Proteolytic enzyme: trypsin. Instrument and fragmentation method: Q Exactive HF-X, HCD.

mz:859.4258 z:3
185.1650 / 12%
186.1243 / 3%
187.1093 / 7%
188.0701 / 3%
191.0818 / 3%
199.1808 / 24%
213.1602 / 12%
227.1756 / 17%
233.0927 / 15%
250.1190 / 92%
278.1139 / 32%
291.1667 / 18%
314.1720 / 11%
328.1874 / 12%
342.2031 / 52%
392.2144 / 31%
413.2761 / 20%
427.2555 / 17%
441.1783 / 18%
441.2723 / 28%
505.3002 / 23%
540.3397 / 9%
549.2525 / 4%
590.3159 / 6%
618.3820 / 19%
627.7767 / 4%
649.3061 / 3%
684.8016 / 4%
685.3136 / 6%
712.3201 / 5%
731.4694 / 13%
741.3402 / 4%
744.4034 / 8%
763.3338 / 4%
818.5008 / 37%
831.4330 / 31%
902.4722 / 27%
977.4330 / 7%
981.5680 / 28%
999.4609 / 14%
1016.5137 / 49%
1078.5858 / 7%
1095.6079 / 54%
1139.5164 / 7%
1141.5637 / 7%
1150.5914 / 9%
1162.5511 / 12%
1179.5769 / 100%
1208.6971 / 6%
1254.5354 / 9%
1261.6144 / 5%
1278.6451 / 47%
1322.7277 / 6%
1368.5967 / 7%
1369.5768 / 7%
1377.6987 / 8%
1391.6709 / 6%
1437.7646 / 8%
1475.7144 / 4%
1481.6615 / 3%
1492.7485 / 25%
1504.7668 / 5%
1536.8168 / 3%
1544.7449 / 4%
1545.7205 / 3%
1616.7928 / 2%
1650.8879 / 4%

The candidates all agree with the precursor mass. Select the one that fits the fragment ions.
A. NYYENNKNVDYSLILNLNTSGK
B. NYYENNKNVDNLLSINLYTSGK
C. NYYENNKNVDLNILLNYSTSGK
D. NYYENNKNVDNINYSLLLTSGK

Option D.

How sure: secure, 99%
Assigned peaks: y3 at 291.1667, y4 at 392.2144, y5 at 505.3002, y6 at 618.3820, y7 at 731.4694, y8 at 818.5008, y9 at 981.5680, y10 at 1095.6079, y11 at 1208.6971, y12 at 1322.7277, y13 at 1437.7646, y14 at 1536.8168, y15 at 1650.8879, b2 at 278.1139, b3 at 441.1783, b9 at 1139.5164, b10 at 1254.5354, b10^2+ at 627.7767, b11 at 1368.5967, b11^2+ at 684.8016, b12 at 1481.6615, b12^2+ at 741.3402, y2-H2O at 186.1243, y2-NH3 at 187.1093, y10-NH3 at 1078.5858, y20-NH3^2+ at 1141.5637, a2 at 250.1190, internal LL-CO at 199.1808, internal LL at 227.1756